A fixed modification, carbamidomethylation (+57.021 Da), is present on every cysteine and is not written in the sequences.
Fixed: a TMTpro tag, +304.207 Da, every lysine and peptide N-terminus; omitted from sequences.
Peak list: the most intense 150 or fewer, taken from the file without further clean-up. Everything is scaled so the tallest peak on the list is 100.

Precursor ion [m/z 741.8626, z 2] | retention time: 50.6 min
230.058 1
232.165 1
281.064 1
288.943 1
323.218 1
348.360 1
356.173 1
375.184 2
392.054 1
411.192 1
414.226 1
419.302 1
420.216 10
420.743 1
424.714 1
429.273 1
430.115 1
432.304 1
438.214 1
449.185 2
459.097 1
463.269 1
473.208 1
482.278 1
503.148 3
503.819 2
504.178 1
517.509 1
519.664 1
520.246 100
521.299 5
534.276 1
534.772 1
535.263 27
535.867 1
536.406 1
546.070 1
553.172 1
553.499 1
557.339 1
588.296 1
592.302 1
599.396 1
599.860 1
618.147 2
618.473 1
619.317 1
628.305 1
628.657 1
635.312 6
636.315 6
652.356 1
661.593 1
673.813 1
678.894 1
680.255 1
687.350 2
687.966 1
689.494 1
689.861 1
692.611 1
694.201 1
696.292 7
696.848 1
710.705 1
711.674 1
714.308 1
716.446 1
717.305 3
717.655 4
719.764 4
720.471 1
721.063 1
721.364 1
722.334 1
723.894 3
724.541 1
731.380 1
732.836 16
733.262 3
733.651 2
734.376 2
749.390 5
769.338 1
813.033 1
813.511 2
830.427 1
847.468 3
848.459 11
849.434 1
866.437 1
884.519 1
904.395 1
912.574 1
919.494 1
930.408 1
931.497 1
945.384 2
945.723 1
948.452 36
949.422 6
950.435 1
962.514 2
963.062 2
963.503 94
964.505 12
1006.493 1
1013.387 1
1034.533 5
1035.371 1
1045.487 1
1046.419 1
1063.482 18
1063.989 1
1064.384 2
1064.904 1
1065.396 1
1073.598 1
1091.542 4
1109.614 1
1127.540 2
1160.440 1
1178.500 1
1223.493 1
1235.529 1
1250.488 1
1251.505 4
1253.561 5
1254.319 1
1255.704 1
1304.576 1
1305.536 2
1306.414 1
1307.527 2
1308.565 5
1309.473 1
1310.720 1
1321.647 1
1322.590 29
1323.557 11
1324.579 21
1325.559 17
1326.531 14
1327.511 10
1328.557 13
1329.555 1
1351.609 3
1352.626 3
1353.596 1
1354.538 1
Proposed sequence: DDTLVDAGCGR
Reliability: 99%
Other candidates: none
Monoisotopic mass: 1481.7105 Da
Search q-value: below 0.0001
Source protein: Geranyl diphosphate 2-C-methyltransferase (KY5_0685, A0A291Q2F3)
Protein positions: 103-113
Taxon: Streptomyces formicae
Measured neutral mass: 1481.711 Da
Labelled peaks:
449.19 y4
520.25 y5
535.26 b2
717.31 y7-NH3
731.38 b4-H2O
732.84 parent-H2O 2+
749.39 b4
830.43 b5-H2O
848.46 b5
930.41 y9-H2O
948.45 y9
963.50 b6
964.51 b6 13C
1034.53 b7
1045.49 y10-H2O
1046.42 y10-NH3
1063.48 y10
1091.54 b8
1308.57 b10

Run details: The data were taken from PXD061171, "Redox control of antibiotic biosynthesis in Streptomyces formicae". Biological source: Streptomyces formicae. Enzyme: trypsin. Fragmentation: CID; instrument: Orbitrap Eclipse.